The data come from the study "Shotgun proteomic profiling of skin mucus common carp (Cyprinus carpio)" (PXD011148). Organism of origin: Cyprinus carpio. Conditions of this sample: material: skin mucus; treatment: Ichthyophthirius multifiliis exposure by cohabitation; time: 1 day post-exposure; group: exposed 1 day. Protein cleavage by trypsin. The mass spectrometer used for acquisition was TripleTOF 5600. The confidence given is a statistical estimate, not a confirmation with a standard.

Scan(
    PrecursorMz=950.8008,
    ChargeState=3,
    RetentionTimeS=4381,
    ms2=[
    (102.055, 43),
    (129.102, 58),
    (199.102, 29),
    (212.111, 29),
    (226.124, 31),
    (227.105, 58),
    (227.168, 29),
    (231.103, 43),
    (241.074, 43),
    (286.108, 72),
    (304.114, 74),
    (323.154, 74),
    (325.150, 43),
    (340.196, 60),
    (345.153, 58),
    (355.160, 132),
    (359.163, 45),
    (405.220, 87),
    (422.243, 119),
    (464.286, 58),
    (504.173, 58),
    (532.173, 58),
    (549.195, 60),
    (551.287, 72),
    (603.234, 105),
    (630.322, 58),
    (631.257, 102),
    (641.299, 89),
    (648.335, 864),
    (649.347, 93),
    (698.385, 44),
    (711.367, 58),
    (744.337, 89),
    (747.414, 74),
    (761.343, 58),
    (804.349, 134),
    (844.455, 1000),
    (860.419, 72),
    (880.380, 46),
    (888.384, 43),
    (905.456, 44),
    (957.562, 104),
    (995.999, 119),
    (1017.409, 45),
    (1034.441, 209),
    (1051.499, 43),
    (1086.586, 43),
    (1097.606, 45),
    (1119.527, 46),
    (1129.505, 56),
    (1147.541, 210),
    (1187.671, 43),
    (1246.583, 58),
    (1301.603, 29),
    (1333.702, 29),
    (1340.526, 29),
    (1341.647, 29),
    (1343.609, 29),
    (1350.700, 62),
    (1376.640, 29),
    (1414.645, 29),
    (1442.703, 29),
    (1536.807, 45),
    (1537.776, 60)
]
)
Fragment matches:
y3 +QFK 422.243
y4 +E 551.287
y5 +P 648.335
y6 +V 747.414
y7 +P 844.455
y9 +EI 1086.586
y11 +YT 1350.700
y17++ 995.999
b3 +SSE 304.114
b5 +MN 549.195
b7 +VL 761.343
b8 +V 860.419
y1-H2O 129.102
y3-NH3 405.220
y5-H2O 630.322
b3-H2O 286.108
b5-NH3 532.173
b7-NH3 744.337
internal PE 227.105
internal PNK 340.196
internal PEQ 355.160
E immonium 102.055
Proposed peptide: SSEMNVLVPNKDGEYTEIPVPEQFK [highly likely, 90%]
Modified residues: none | Formula: C126H196N30O43S | Error: +0.4 ppm | Share of listed intensity explained: 57% | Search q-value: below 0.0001 | Stretches of unproven order: S1-E3, M4-N5, V6-L7, P9-E14, Y15-T16, E17-I18, Q23-K25